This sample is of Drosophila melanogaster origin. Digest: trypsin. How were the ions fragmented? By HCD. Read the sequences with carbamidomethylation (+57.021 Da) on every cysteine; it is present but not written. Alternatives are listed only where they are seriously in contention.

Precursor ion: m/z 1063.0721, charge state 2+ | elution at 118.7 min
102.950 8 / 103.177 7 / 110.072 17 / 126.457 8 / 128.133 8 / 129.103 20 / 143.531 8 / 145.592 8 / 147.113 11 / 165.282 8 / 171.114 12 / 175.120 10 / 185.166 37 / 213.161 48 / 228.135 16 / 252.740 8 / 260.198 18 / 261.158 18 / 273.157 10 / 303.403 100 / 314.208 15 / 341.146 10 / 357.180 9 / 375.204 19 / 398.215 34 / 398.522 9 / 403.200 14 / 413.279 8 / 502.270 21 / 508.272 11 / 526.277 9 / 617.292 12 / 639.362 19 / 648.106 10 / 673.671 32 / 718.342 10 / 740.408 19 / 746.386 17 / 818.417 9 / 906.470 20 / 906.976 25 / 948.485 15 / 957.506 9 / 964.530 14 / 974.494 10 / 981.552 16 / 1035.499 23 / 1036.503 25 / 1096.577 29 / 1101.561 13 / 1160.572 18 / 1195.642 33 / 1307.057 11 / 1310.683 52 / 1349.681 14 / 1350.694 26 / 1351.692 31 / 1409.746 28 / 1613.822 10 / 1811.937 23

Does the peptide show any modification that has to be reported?
The answer is no.

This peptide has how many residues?
It has 19 residues.

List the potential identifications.
LVTPTGFVDVDQLTLQHNK (confident, 99%)

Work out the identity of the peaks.
110.072 immonium H | 129.103 y1-H2O+ | 147.113 y1+ | 185.166 a2+ | 213.161 b2+ | 261.158 y2+ | 314.208 b3+ | 357.180 internal-DQL | 398.215 y3+ | 403.200 internal-PTGF | 502.270 internal-PTGFV | 526.277 y4+ | 617.292 internal-PTGFVD | 639.362 y5+ | 740.408 y6+ | 906.470 y16++ | 906.976 y16++ isotope | 948.485 y17-NH3++ | 964.530 y8-NH3+ | 981.552 y8+ | 1096.577 y9+ | 1195.642 y10+ | 1310.683 y11+ | 1409.746 y12+ | 1613.822 y14+ | 1811.937 y16+

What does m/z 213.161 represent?
The m/z 213.161 peak is b2+, meaning the first 2 residues (LV), charge 1+.

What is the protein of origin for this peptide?
Sulfide:quinone oxidoreductase, mitochondrial (Sqor, Q9VZF6), residues 312 to 330.

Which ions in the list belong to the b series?
b2 and b3.